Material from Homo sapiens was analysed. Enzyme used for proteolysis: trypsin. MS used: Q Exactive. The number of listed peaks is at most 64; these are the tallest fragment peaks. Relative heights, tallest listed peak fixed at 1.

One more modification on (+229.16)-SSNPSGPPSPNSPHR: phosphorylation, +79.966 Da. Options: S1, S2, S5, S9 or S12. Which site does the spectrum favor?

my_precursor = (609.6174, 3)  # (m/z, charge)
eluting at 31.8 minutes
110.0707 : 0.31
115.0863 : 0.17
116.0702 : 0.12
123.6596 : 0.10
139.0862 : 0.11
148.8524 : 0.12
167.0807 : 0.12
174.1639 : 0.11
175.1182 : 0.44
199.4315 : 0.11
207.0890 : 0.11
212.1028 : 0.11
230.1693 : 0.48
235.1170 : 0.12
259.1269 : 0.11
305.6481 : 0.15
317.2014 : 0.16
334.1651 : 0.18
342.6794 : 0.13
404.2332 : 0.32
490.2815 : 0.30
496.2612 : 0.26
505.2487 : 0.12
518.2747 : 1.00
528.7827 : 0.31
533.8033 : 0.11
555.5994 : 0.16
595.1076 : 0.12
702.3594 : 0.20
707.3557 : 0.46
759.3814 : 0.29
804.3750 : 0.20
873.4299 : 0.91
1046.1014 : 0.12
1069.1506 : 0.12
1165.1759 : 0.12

The site that agrees with y4 at 496.2612 and y6 at 707.3557 is S9 and not S12. Putting the modification on S9 matches b5 at 702.3594 and b6 at 759.3814; putting it on S5 does not. When tested against b2 at 404.2332, b3 at 518.2747 and b6 at 759.3814, the placement at S9 holds and the placement at S2 does not. The modified residue is S9: (+229.16)-SSNPSGPPS(+79.97)PNSPHR.

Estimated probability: 0.99
What each peak is:
- b3, 518.2747
- y8-H3PO4, 873.4299
- tag ion, 230.1693
- y6, 707.3557
- y1, 175.1182
- b2, 404.2332
- H immonium, 110.0707
- a3, 490.2815
- b6, 759.3814
- y4, 496.2612
- b5, 702.3594
- b1, 317.2014
- int(PH), 235.1170
- int(NP), 212.1028